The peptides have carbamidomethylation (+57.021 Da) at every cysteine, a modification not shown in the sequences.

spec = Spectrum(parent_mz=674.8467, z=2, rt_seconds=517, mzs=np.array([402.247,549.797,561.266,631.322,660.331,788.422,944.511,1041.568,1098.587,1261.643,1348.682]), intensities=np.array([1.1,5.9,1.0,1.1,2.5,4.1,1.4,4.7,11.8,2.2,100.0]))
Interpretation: SYGPGVKEEQVR
Assignment confidence: very high
PTMs: none
Calculated monoisotopic mass: 1347.6783 Da
Precursor error: +0.4 ppm
Backbone bonds with an ion: 7 of 11
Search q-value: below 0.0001
Protein: Uncharacterized protein (Amuc_1411, B2UKW1)
Protein positions: 114-125
Matched peaks: 402.25 y3 | 549.80 y10(2+) | 561.27 b6 | 631.32 y11(2+) | 660.33 y5 | 788.42 y6 | 944.51 y8 | 1041.57 y9 | 1098.59 y10 | 1261.64 y11 | 1348.68 precursor

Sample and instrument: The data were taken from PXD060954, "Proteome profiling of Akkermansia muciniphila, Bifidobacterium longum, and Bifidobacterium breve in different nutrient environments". Derived from Akkermansia muciniphila ATCC BAA-835. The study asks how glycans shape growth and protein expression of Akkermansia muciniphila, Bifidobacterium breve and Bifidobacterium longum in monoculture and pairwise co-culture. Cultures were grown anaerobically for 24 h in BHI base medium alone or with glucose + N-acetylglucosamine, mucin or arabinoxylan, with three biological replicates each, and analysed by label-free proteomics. Sample details: strain: ATCC BAA-835; treatment: monoculture; medium: BHI base medium; material: cell pellet; time: 24 h. The proteins underwent trypsin digestion. Spectra from timsTOF Pro.